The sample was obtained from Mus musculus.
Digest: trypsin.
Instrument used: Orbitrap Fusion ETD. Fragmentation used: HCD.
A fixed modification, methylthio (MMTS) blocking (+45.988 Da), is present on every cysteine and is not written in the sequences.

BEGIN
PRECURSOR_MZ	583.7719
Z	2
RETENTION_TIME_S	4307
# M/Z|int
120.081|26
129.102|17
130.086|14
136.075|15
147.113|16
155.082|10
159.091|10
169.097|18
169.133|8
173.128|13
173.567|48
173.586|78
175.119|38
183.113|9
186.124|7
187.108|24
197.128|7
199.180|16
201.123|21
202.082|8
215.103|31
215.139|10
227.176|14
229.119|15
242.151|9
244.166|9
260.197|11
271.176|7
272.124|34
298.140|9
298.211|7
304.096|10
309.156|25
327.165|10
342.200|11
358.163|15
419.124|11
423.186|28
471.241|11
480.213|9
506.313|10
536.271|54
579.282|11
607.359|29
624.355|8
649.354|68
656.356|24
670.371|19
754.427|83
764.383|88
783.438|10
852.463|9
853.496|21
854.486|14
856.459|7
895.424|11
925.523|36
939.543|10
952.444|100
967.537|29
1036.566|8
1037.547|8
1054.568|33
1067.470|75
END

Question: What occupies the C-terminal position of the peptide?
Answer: The residue is arginine (R).

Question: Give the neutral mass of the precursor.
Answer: (m/z − 1.00728) × 2 = 1165.529 Da.

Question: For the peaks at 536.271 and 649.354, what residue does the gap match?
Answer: Difference 113.083, in line with leucine or isoleucine (L/I) (residue mass 113.084).

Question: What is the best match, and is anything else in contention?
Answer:
#1 VDGMDILCVR (prob. 99%)

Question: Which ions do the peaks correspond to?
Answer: {"y1": 175.119, "a2": 187.108, "b2": 215.103, "b3": 272.124, "internal DGM": 304.096, "internal DGMD": 419.124, "y3": 423.186, "y4": 536.271, "y5": 649.354, "y6": 764.383, "y7": 895.424, "y8": 952.444, "y9": 1067.470}

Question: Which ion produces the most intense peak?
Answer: The peak at m/z 952.444 belongs to y8, i.e. the last 8 residues (GMDILCVR), charge 1+.

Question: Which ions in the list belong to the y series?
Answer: y1, y3, y4, y5, y6, y7, y8 and y9.

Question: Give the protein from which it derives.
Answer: Pyruvate dehydrogenase E1 component subunit alpha, somatic form, mitochondrial (Pdha1, P35486), residues 254 to 263.

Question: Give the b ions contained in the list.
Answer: b2 and b3.